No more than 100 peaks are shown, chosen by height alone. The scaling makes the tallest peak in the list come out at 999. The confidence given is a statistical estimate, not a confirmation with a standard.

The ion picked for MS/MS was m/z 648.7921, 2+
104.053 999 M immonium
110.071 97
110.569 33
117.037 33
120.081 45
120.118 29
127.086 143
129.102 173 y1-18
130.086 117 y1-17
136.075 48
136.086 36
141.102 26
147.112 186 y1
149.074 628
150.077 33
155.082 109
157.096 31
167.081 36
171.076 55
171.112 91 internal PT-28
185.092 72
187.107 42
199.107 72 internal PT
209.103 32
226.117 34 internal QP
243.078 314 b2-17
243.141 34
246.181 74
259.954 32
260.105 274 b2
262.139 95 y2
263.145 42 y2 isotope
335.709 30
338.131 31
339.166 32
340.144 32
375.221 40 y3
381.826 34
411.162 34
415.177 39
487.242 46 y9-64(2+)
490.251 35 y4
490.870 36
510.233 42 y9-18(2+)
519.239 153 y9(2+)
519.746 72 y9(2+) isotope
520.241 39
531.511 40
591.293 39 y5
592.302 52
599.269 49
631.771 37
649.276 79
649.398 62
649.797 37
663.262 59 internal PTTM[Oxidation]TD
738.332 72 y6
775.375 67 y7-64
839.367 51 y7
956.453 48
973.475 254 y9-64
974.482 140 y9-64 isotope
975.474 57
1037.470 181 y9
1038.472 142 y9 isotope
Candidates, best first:
1) MQPTTM[Oxidation]TDIDK (prob. 0.99)
Molecular formula: C52H89N13O21S2
Calculated monoisotopic mass: 1295.5737 Da
Error: -3.2 ppm
Intensity explained: 61%
Bond coverage: 8 of 10
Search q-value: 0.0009
Observed mass: 1295.570 Da

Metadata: Digestion: trypsin. Instrument = Q Exactive; fragmentation = HCD.